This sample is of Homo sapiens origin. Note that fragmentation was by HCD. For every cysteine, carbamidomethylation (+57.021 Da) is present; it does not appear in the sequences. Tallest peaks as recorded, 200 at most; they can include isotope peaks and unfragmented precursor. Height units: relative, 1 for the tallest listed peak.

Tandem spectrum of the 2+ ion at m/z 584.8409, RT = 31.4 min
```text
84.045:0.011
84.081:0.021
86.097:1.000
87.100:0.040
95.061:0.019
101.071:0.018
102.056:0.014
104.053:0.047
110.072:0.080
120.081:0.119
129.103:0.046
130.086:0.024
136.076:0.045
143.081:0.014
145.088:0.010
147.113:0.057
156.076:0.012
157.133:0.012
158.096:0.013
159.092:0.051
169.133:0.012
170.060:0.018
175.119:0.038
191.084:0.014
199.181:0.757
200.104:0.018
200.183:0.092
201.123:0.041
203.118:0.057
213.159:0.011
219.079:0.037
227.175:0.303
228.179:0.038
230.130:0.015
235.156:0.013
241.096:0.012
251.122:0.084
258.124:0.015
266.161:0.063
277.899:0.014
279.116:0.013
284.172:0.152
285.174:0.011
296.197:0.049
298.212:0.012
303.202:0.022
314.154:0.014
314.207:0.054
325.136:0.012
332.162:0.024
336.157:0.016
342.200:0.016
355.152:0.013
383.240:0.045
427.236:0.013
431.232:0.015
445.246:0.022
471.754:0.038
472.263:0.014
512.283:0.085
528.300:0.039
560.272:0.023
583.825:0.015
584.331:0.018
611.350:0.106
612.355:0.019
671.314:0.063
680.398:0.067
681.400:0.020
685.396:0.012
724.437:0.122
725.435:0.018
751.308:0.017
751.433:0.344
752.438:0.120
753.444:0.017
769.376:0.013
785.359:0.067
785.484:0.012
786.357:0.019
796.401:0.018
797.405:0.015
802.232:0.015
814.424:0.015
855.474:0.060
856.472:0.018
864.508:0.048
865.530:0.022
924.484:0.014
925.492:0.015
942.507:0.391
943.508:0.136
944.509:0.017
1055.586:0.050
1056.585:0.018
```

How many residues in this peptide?
10 residues long.

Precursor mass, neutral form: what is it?
1167.667 Da, found by subtracting 1.00728 from the m/z and multiplying the difference by 2.

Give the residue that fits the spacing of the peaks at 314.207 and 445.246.
They sit 131.039 apart, and that matches methionine (M) (residue mass 131.040).

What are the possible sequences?
LLSMLVEVHK - 99%

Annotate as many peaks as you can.
86.097 = L/I immonium, 199.181 = a2+, 942.507 = y8+, 227.175 = b2+, 284.172 = y2+, 943.508 = y8+ iso1, 724.437 = y6+, 611.350 = y5+, 200.183 = a2+ iso1, 512.283 = y4+, 110.072 = H immonium, 266.161 = y2-H2O+, 855.474 = y7+, 147.113 = y1+, 314.207 = b3+, 1055.586 = y9+, 296.197 = b3-H2O+, 104.053 = M immonium, 129.103 = y1-H2O+, 383.240 = y3+, 201.123 = internal LS, 87.100 = L/I immonium iso1, 528.300 = y9++, 471.754 = y8++, 228.179 = b2+ iso1, 219.079 = internal SM, 332.162 = internal LSM, 130.086 = y1-NH3+, 445.246 = b4+, 84.081 = K-NH3 immonium, 612.355 = y5+ iso1, 856.472 = y7+ iso1, 1056.585 = y9+ iso1, 725.435 = y6+ iso1, 944.509 = y8+ iso2, 342.200 = internal LVE, 431.232 = internal SMLV, 191.084 = internal SM-CO, 102.056 = E immonium, 314.154 = internal LSM-H2O, 427.236 = b4-H2O+, 213.159 = internal LV, 285.174 = y2+ iso1, 84.045 = E-H2O immonium

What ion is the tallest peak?
mz=86.097; ion=L/I immonium; description=the immonium ion of leucine or isoleucine

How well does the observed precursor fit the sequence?
Expected m/z 584.8416; deviation -1.1 ppm.

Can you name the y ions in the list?
y1, y2, y3, y4, y5, y6, y7, y8 and y9.

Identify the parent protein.
Carboxypeptidase D (CPD, O75976), residues 1204 to 1213.